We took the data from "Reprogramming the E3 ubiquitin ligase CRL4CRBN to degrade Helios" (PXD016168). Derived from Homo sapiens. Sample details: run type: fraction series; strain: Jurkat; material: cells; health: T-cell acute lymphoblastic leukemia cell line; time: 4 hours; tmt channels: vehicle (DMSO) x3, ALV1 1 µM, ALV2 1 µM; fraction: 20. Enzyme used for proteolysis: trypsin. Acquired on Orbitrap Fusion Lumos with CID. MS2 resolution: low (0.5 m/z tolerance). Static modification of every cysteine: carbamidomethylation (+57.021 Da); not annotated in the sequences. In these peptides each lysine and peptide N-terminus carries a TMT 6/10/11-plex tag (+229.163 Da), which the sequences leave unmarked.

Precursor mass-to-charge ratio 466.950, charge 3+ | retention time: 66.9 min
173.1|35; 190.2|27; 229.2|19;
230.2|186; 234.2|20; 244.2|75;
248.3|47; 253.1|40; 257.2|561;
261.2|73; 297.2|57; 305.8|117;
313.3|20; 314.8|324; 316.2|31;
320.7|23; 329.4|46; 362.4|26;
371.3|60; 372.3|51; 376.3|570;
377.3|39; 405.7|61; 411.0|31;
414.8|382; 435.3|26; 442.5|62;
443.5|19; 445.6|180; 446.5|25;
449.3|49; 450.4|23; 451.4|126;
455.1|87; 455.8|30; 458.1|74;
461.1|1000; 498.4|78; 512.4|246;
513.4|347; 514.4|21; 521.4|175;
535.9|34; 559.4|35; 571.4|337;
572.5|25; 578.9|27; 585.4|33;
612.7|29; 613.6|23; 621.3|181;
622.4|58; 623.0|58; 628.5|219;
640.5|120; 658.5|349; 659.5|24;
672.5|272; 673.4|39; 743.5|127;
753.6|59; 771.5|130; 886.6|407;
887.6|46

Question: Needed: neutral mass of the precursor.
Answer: First m/z − 1.00728, then × 3: 1397.828 Da.

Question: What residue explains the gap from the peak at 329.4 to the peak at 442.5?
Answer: Observed 113.1, residue mass 113.1, matched to leucine or isoleucine (L/I).

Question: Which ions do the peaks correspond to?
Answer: 376.3 (y1 +K), 513.4 (y2 +H), 257.2 (y2 2+), 628.5 (y3 +D), 314.8 (y3 2+), 371.3 (y4 2+ +I), 414.8 (y5 2+ +S), 535.9 (y7 2+ +LE), 329.4 (b1 +V), 442.5 (b2 +L), 571.4 (b3 +E), 658.5 (b4 +S), 771.5 (b5 +I), 886.6 (b6 +D), 512.4 (b7 2+ +H), 640.5 (b4-H2O), 753.6 (b5-H2O), 743.5 (a5), 461.1 (parent-H2O 3+), 443.5 (b2 isotope), 514.4 (y2 isotope), 572.5 (b3 isotope), 659.5 (b4 isotope), 887.6 (b6 isotope)

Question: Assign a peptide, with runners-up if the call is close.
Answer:
1) VLESIDHK 99%

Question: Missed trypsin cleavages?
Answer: Missed cleavages: none.

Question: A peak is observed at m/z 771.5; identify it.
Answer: Peak at m/z 771.5, assigned b5: the first 5 residues (VLESI), charge 1+.

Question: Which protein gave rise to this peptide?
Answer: Probable ATP-dependent RNA helicase DHX34 (DHX34, Q14147), residues 365 to 372.

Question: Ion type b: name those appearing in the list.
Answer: b1, b2, b3, b4, b5, b6 and b7.